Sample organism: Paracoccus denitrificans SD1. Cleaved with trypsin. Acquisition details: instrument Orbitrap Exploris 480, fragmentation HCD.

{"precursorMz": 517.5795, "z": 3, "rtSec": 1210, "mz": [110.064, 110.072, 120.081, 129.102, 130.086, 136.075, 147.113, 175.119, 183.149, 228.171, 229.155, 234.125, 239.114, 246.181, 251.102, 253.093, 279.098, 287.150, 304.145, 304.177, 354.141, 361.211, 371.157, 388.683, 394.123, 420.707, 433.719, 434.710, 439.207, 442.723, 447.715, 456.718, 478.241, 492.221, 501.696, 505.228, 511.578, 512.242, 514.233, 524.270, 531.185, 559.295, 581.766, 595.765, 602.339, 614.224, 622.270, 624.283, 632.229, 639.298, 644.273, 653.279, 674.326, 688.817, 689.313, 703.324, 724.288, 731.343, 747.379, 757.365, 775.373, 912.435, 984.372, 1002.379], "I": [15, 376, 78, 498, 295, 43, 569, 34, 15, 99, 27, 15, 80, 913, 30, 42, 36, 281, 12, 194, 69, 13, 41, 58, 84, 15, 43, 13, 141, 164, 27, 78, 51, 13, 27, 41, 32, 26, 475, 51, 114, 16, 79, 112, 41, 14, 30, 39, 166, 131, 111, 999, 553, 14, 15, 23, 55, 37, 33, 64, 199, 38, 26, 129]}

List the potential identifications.
FRPGTDTHDYDVK
Confidence: 99%
Other contenders: none in contention

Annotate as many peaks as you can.
147.113 = y1; 246.181 = y2; 361.211 = y3; 524.270 = y4; 639.298 = y5; 388.683 = y6(2+); 439.207 = y7(2+); 624.283 = y11(2+); 304.177 = b2; 559.295 = b5; 674.326 = b6; 775.373 = b7; 912.435 = b8; 456.718 = b8(2+); 514.233 = b9(2+); 595.765 = b10(2+); 653.279 = b11(2+); 129.102 = y1-H2O; 130.086 = y1-NH3; 228.171 = y2-H2O; 229.155 = y2-NH3; 622.270 = y5-NH3; 287.150 = b2-NH3; 757.365 = b7-H2O; 447.715 = b8-H2O(2+); 505.228 = b9-H2O(2+); 644.273 = b11-H2O(2+); 747.379 = a7; 511.578 = p-H2O(3+); 239.114 = int. TH; 251.102 = int. DY-CO; 253.093 = int. HD; 279.098 = int. DY; 354.141 = int. DTH; 371.157 = int. PGTD; 394.123 = int. DYD; 531.185 = int. HDYD; 110.072 = imm. H; 120.081 = imm. F; 136.075 = imm. Y

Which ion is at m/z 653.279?
The annotation at m/z 653.279 is b11(2+), which stands for the first 11 residues (FRPGTDTHDYD), charge 2+.

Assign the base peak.
m/z: 653.279 | Ion: b11(2+) | Description: the first 11 residues (FRPGTDTHDYD), charge 2+